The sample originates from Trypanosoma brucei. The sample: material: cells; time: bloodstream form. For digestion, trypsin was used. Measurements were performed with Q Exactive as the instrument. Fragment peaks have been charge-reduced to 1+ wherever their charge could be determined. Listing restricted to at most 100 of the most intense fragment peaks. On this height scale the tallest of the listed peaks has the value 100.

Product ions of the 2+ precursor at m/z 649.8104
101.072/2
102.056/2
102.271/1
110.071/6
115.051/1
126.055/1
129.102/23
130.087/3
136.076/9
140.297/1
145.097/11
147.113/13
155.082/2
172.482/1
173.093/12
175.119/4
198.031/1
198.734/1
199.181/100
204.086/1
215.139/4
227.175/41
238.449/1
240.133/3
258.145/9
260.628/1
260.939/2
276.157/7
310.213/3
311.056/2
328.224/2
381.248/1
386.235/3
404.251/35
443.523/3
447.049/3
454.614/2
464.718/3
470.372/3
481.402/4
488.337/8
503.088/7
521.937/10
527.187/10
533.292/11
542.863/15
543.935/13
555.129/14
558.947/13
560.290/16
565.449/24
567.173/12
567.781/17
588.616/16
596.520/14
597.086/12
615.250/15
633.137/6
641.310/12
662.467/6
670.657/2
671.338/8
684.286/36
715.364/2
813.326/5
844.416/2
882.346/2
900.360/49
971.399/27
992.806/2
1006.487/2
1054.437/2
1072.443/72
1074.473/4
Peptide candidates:
  IITASEC[Trioxidation]EKEK (prob. 90%)
Mods: trioxidation on C7 | Chemical formula: C52H91N13O23S | Monoisotopic mass: 1297.6071 Da | Mass error: -0.7 ppm | Source protein: Uncharacterized protein (Tb11.02.0350, Q386N5) | Protein's organism: Trypanosoma brucei | Measured neutral mass: 1297.606 Da | Order taken from the database: none
What each peak is:
102.056  immonium E
129.102  y_1-H2O
130.087  y_1-NH3
145.097  internal TA-CO
147.113  y_1
155.082  internal TA-H2O
173.093  internal TA
199.181  a_2
215.139  internal IT
227.175  b_2
258.145  y_2-H2O
276.157  y_2
310.213  b_3-H2O
328.224  b_3
381.248  b_4-H2O
386.235  y_3-H2O
404.251  y_3
533.292  y_4
684.286  y_5
813.326  y_6
882.346  y_7-H2O
900.360  y_7
971.399  y_8
1054.437  y_9-H2O
1072.443  y_9